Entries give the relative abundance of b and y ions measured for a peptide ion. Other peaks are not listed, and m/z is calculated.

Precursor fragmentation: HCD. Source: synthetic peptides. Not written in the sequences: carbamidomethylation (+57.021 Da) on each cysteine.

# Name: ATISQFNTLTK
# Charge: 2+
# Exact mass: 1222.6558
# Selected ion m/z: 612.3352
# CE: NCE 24
mass, INTENSITY, label
147.113, 0.04, y1
173.092, 0.15, b2
248.160, 0.08, y2
286.176, 0.03, b3
361.245, 0.04, y3
373.208, 0.09, b4
426.235, 0.04, y7^2
462.292, 0.05, y4
469.751, 0.06, y8^2
501.267, 0.04, b5
526.293, 0.32, y9^2
576.335, 0.13, y5
576.817, 0.06, y10^2
648.335, 0.03, b6
723.404, 0.35, y6
762.378, 0.01, b7
851.462, 0.25, y7
863.426, 0.01, b8
938.494, 1.00, y8
976.510, 0.01, b9
1051.578, 0.27, y9
1077.557, 0.01, b10
1152.626, 0.01, y10

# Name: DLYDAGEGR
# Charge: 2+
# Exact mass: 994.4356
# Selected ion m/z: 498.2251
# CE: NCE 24
mass, INTENSITY, label
175.119, 0.01, y1
229.118, 0.69, b2
232.140, 0.09, y2
245.124, 0.01, y5^2
302.638, 0.01, y6^2
361.183, 0.04, y3
384.170, 0.42, y7^2
392.182, 0.10, b3
418.204, 0.42, y4
440.712, 0.02, y8^2
489.242, 0.54, y5
507.209, 0.07, b4
578.246, 0.04, b5
604.269, 0.93, y6
635.267, 0.01, b6
764.310, 0.01, b7
767.332, 1.00, y7
821.331, 0.01, b8
880.416, 0.01, y8

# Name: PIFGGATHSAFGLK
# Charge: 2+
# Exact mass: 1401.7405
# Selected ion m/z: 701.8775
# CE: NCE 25
mass, INTENSITY, label
147.113, 0.13, y1
211.144, 0.60, b2
260.197, 0.04, y2
317.218, 0.09, y3
358.213, 0.19, b3
415.234, 0.06, b4
464.287, 0.05, y4
472.255, 0.03, b5
494.764, 0.02, y10^2
523.275, 0.07, y11^2
543.293, 0.08, b6
572.283, 0.09, b12^2
596.809, 1.00, y12^2
622.356, 0.09, y6
628.825, 0.04, b13^2
644.340, 0.04, b7
653.351, 0.16, y13^2
759.415, 0.10, y7
860.462, 0.13, y8
868.431, 0.03, b9
931.500, 0.09, y9
939.468, 0.05, b10
988.521, 0.10, y10
1045.542, 0.29, y11
1086.537, 0.04, b11
1143.558, 0.04, b12
1192.611, 0.50, y12
1256.642, 0.05, b13

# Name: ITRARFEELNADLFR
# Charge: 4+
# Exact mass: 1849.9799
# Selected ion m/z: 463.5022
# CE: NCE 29
mass, INTENSITY, label
175.119, 0.33, y1
215.139, 0.04, b2
218.139, 0.07, y3^2
275.653, 0.01, y4^2
299.693, 0.02, b5^2
311.171, 0.01, y5^2
322.187, 0.69, y2
335.182, 0.02, b8^3
371.240, 0.01, b3
410.891, 0.02, b10^3
434.570, 0.02, b11^3
435.271, 0.76, y3
437.748, 0.08, b7^2
442.277, 0.02, b4
502.270, 0.93, b8^2
550.298, 0.46, y4
558.812, 0.52, b9^2
615.833, 1.00, b10^2
621.336, 0.17, y5
651.352, 0.20, b11^2
708.865, 0.30, b12^2
735.378, 0.02, y6

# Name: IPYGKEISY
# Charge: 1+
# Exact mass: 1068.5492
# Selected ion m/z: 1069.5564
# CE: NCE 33
mass, INTENSITY, label
211.144, 0.21, b2
269.113, 0.03, y2
374.207, 0.07, b3
431.229, 0.12, b4
559.324, 0.40, b5
639.335, 0.10, y5
688.366, 1.00, b6
696.356, 0.15, y6
801.451, 0.47, b7
859.420, 0.05, y7
888.483, 0.18, b8
956.472, 0.29, y8

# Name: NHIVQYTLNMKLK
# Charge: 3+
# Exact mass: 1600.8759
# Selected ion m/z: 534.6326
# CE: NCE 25
mass, INTENSITY, label
147.113, 0.27, y1
252.109, 0.45, b2
296.664, 0.27, b5^2
317.191, 0.08, y5^2
365.193, 0.15, b3
373.733, 0.10, y6^2
378.195, 0.13, b6^2
424.257, 0.29, y7^2
428.719, 0.36, b7^2
464.262, 0.41, b4
505.789, 0.11, y8^2
519.332, 0.13, y4
592.320, 0.97, b5
619.352, 0.31, y10^2
633.375, 1.00, y5
675.894, 0.63, y11^2
746.459, 0.92, y6
755.383, 0.43, b6
847.507, 0.60, y7
1010.570, 0.38, y8

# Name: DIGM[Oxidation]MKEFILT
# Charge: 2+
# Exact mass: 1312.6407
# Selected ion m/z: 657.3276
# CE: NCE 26
mass, INTENSITY, label
120.066, 0.23, y1
229.118, 0.16, b2
233.150, 0.64, y2
286.140, 0.05, b3
346.234, 0.02, y3
411.180, 0.01, b7^2
433.175, 0.06, b4
484.714, 0.18, b8^2
493.302, 0.01, y4
541.256, 0.26, b9^2
543.272, 0.01, y9^2
564.216, 0.06, b5
597.799, 0.11, b10^2
692.311, 0.02, b6
750.440, 0.03, y6
821.353, 0.08, b7
881.480, 0.04, y7
968.422, 0.45, b8
1028.516, 0.01, y8
1081.506, 1.00, b9
1085.537, 0.13, y9
1194.590, 0.10, b10